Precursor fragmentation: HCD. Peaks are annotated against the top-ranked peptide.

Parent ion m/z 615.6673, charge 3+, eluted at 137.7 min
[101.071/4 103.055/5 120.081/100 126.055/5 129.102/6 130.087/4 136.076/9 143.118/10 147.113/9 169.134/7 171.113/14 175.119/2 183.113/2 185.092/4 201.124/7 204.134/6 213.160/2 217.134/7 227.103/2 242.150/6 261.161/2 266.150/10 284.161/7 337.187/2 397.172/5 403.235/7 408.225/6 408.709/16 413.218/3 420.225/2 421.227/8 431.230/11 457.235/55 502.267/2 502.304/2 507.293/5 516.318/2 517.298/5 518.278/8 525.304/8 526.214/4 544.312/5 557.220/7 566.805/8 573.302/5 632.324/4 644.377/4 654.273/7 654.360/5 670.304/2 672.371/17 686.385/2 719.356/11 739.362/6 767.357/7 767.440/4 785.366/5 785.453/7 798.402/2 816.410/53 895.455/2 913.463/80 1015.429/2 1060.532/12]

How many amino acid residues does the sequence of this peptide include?
Peptide length = 17 residues.

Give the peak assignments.
147.113 [y1]; 517.298 [y4]; 632.324 [y5]; 719.356 [y6]; 816.410 [y7]; 408.709 [y7++]; 913.463 [y8]; 457.235 [y8++]; 1060.532 [y9]; 171.113 [b2]; 242.150 [b3]; 525.304 [b6]; 672.371 [b7]; 785.453 [b8]; 129.102 [y1-H2O]; 130.087 [y1-NH3]; 798.402 [y7-H2O]; 895.455 [y8-H2O]; 408.225 [b5-H2O]; 507.293 [b6-H2O]; 654.360 [b7-H2O]; 767.440 [b8-H2O]; 143.118 [a2]; 644.377 [a7]; 185.092 [int(PS)]; 261.161 [int(FI)]; 266.150 [int(PSV-H2O)]; 284.161 [int(PSV)]; 397.172 [int(PPSD)]; 431.230 [int(PSVF)]; 526.214 [int(PPSDE)]; 544.312 [int(PSVFI)]; 557.220 [int(PSDEQ)]; 654.273 [int(PPSDEQ)]; 670.304 [int(PSDEQL)]; 101.071 [immonium Q]; 120.081 [immonium F]

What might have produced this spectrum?
VAAPSVFIFPPSDEQLK
Estimated confidence: confident
Also possible: -